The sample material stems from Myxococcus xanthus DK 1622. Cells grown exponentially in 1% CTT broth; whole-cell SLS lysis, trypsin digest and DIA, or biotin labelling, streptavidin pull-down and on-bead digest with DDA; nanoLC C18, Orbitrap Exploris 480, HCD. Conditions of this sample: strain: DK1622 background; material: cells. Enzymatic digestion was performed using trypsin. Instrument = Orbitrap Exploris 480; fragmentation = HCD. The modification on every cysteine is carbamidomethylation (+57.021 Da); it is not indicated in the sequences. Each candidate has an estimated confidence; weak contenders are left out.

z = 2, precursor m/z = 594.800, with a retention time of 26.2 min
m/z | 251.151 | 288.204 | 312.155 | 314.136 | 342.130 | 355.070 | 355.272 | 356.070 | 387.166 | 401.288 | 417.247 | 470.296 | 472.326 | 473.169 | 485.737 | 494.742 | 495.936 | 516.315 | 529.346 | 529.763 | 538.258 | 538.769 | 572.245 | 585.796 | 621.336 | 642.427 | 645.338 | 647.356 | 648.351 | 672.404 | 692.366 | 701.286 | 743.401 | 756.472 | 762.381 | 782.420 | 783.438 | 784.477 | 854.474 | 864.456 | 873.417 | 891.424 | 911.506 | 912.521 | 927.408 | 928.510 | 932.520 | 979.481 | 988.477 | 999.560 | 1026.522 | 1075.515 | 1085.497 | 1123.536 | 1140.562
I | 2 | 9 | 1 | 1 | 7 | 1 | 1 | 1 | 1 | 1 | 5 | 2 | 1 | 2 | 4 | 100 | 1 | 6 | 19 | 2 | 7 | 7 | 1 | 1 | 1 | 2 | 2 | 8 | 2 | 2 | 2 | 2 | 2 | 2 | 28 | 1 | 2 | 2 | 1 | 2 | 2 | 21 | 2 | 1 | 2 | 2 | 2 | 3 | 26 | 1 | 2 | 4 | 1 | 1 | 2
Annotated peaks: 288.204 = y2, 417.247 = y3, 516.315 = y4, 647.356 = y5, 762.381 = y6, 891.424 = y7, 988.477 = y8, 494.742 = y8++, 1075.515 = y9, 538.258 = y9++, 873.417 = y7-H2O, 485.737 = y8-H2O++, 585.796 = precursor-H2O++, 314.136 = internal SPE, 342.130 = internal PED, 473.169 = internal PEDM, 701.286 = internal PEDMVE
Top candidate: LSPEDMVELR, 99%
Molecular formula: C50H85N13O18S | Calculated mass: 1187.5856 Da | Cleavages seen: 8 of 9 | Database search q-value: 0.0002 | Protein: histidine kinase (MXAN_0612, Q1DEP3) | Residues: 522-531 | Taxon: Myxococcus xanthus | Precursor neutral mass: 1187.585 Da | Termini: one end was not made by the enzyme | Order not fixed by the main ion series: L9-R10